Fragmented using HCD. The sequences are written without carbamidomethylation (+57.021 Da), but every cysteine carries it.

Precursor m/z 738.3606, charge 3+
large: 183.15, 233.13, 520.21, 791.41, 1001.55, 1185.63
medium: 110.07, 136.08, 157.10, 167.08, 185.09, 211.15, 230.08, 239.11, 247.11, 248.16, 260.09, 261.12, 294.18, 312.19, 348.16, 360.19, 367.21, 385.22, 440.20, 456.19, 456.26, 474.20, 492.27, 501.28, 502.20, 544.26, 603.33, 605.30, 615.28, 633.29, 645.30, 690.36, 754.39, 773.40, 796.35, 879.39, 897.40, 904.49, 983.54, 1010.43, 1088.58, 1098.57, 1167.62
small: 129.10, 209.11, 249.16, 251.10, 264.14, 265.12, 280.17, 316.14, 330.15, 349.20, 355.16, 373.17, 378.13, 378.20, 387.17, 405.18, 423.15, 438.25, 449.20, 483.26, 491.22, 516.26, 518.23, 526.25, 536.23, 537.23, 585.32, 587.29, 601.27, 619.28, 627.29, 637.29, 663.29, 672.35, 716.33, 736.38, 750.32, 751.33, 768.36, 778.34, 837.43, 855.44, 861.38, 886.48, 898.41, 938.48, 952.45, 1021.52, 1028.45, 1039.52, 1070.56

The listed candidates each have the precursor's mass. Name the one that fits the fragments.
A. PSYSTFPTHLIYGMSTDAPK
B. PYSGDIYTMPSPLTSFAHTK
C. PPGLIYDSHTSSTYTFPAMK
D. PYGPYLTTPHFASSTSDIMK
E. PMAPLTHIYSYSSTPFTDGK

Choice B (PYSGDIYTMPSPLTSFAHTK).

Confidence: confident, 99%
Ions assigned:
* 110.07 = imm. H
* 129.10 = y1-H2O
* 136.08 = imm. Y
* 157.10 = int PS-CO
* 167.08 = int PS-H2O
* 183.15 = int PL-CO
* 185.09 = int PS
* 209.11 = int AH
* 211.15 = int PL
* 233.13 = a2
* 239.11 = int HT
* 247.11 = int YT-H2O
* 248.16 = y2
* 251.10 = int YS
* 260.09 = int SGD
* 261.12 = b2
* 265.12 = int YT
* 294.18 = int PLT-H2O
* 312.19 = int PLT
* 316.14 = int MPS
* 330.15 = b3-H2O
* 348.16 = b3
* 367.21 = y3-H2O
* 373.17 = int SGDI
* 385.22 = y3
* 387.17 = b4-H2O
* 405.18 = b4
* 423.15 = int YSGD
* 438.25 = y4-H2O
* 449.20 = int GDIY
* 456.26 = y4
* 492.27 = y9-H2O++
* 501.28 = y9++
* 502.20 = b5-H2O
* 520.21 = b5
* 585.32 = y5-H2O
* 603.33 = y5
* 605.30 = a6
* 615.28 = b6-H2O
* 633.29 = b6
* 672.35 = y6-H2O
* 690.36 = y6
* 768.36 = a7
* 773.40 = y7-H2O
* 778.34 = b7-H2O
* 791.41 = y7
* 796.35 = b7
* 879.39 = b8-H2O
* 886.48 = y8-H2O
* 897.40 = b8
* 904.49 = y8
* 983.54 = y9-H2O
* 1001.55 = y9
* 1010.43 = b9-H2O
* 1028.45 = b9
* 1088.58 = y10
* 1167.62 = y11-H2O
* 1185.63 = y11